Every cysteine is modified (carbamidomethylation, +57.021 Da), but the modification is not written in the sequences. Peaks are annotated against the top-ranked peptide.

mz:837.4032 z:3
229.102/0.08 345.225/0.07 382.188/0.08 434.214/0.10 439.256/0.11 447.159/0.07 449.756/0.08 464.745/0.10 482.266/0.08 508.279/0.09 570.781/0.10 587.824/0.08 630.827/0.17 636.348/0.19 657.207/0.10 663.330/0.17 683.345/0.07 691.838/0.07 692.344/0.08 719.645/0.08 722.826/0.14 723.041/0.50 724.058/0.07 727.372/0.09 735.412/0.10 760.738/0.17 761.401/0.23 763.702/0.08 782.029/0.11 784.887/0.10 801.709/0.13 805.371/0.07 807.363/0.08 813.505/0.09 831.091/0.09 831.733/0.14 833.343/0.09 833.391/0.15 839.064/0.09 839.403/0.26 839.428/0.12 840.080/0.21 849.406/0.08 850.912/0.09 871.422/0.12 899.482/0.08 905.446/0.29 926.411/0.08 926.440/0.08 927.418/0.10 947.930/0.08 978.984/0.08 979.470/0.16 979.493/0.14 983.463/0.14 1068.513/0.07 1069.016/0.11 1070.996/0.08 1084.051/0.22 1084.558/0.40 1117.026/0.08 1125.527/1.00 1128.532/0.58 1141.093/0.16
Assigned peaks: 345.225: y(3) +AVR, 508.279: y(4) +Y, 636.348: y(5) +Q, 735.412: y(6) +V, 1128.532: y(9) +N[+0.9840]DY, 1125.527: y(20)(2+), 691.838: b(13)(2+), 1117.026: y(20)-NH3(2+), 831.733: p-NH3(3+), 382.188: int(MIH), 692.344: b(13)(2+) 13C
Candidate sequences: {"FIDGLMIHSGDPVN[+0.9840]DYVQYAVR": "75%", "none of these": "25%"}

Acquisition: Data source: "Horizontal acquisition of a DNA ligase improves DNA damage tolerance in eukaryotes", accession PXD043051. The sample was taken from Adineta vaga. Conditions of this sample: material: whole animal soluble protein extract. Enzymatic digestion was performed using trypsin. The instrument used was timsTOF Pro.